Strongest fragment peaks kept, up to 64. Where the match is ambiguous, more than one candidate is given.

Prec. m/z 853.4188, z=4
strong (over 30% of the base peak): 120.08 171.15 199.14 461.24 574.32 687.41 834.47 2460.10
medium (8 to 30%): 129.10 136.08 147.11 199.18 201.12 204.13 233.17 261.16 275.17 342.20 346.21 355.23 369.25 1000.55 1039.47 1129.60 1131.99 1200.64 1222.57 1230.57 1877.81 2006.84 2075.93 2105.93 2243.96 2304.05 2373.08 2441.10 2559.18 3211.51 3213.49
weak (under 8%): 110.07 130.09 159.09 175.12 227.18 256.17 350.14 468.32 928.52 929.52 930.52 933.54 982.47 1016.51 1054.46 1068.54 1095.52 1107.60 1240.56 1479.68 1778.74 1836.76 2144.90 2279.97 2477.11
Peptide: VVVGLGWDTNKYDGGHDFDLDSSVFLLDAAGK
Conf.: probable
Lower-ranked matches: nothing close
Modifications: none
Error: -0.2 ppm
Intensity explained: 70%
Bond coverage: 14 of 31
Observed mass: 3409.646 Da
What each peak is: 147.11 = y1; 204.13 = y2; 275.17 = y3; 346.21 = y4; 461.24 = y5; 574.32 = y6; 687.41 = y7; 834.47 = y8; 933.54 = y9; 982.47 = y19^2+; 199.14 = b2; 355.23 = b4; 468.32 = b5; 2304.05 = b21; 129.10 = y1-H2O; 130.09 = y1-NH3; 2373.08 = b22-H2O; 2460.10 = b23-H2O; 1230.57 = b23-H2O^2+; 2559.18 = b24-H2O; 171.15 = a2; 227.18 = internal LL; 233.17 = internal FL-CO; 256.17 = internal VVG; 261.16 = internal FL; 342.20 = internal LLD; 369.25 = internal VVGL; 110.07 = imm(H); 120.08 = imm(F); 136.08 = imm(Y); 159.09 = imm(W)

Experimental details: Species of origin: Bacillus subtilis subsp. subtilis str. 168. Conditions of this sample: strain: 168. Proteolysis was carried out with trypsin. The measurements were made on Q Exactive.